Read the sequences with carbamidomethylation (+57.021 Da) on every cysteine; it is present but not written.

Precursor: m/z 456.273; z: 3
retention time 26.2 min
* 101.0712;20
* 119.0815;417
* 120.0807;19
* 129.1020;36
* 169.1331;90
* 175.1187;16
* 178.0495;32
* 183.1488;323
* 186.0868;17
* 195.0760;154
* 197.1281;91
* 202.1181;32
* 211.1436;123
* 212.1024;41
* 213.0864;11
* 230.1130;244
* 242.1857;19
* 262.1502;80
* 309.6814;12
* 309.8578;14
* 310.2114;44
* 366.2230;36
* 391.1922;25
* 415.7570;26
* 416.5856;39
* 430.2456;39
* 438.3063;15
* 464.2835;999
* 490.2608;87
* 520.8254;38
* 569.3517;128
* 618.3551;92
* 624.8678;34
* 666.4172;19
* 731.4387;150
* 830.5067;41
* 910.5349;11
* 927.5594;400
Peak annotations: 101.0712 imm Q, 169.1331 int PV-CO, 175.1187 y_1, 183.1488 int PI-CO, 197.1281 int PV, 202.1181 a_2, 211.1436 int PI, 212.1024 b_2-H2O, 213.0864 b_2-NH3, 230.1130 b_2, 242.1857 int LK, 262.1502 y_2, 309.6814 y_5++, 310.2114 int IPV, 366.2230 y_6++, 391.1922 y_3, 415.7570 y_7++, 438.3063 int PVLK, 464.2835 y_8++, 490.2608 y_4, 520.8254 y_9++, 569.3517 y_10++, 618.3551 y_5, 624.8678 y_11-NH3++, 666.4172 int PVLKVE, 731.4387 y_6, 830.5067 y_7, 910.5349 y_8-NH3, 927.5594 y_8
Suggested sequence: TQPIPVLKVESR
Confidence: 99%
Calculated mass: 1365.7980 Da
Matched intensity: 81%
Bonds covered: 10 of 11
Protein: Lysine-specific demethylase 9 (RSBN1, Q5VWQ0)
Order not fixed by the main ion series: T1-Q2

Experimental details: Source species: Homo sapiens. Sample conditions: strain: HEK293T; material: cells. Proteins were cut into peptides with trypsin. Note that fragmentation was by HCD.